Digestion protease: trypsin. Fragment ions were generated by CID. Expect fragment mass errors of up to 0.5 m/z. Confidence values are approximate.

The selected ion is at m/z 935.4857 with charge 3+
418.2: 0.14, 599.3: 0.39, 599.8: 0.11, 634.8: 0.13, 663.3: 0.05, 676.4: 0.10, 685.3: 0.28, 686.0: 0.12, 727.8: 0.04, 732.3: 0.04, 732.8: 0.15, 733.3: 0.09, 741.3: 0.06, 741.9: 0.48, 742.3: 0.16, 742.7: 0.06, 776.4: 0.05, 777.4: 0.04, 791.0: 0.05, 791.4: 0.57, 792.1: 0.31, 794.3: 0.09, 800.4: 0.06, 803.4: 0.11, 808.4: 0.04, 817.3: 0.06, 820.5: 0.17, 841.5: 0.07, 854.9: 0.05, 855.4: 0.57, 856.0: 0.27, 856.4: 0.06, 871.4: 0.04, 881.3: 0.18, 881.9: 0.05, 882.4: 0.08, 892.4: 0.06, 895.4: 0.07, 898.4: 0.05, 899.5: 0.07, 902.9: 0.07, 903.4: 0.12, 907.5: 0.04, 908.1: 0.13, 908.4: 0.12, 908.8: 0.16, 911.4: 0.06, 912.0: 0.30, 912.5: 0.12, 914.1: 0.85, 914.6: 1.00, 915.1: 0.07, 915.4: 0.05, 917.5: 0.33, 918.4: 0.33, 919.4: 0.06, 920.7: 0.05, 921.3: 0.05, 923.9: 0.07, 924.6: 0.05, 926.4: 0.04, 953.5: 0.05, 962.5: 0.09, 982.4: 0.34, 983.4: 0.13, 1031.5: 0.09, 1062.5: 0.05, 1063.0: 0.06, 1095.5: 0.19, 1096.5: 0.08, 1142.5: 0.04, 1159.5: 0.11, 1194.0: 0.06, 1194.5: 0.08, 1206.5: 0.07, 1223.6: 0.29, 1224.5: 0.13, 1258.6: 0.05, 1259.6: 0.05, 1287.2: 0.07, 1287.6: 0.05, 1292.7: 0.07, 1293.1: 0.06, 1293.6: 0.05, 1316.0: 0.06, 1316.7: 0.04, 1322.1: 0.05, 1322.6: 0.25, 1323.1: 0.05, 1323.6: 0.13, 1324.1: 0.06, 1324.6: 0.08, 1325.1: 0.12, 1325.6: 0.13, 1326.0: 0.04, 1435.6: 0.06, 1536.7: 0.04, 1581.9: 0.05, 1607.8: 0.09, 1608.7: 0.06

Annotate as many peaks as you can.
418.2  y_4
599.3  b_5++
634.8  b_6++
663.3  y_6-NH3
685.3  b_7++
741.9  b_8++
791.4  b_9++
794.3  y_7
855.4  b_10++
881.3  y_8
912.0  b_11++
962.5  b_12++
982.4  y_9
983.4  y_9 isotope
1063.0  b_14++
1095.5  y_10
1096.5  y_10 isotope
1194.5  b_16++
1206.5  y_11-NH3
1223.6  y_11
1224.5  y_11 isotope
1287.2  b_18++
1322.6  y_12
1435.6  y_13
1536.7  y_14
1581.9  b_9
1607.8  y_15
1608.7  y_15 isotope

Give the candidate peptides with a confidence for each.
- (+304.21)-K(+304.21)AC(+57.02)NDATLVQITSNM(+15.99)DSVGR, 99%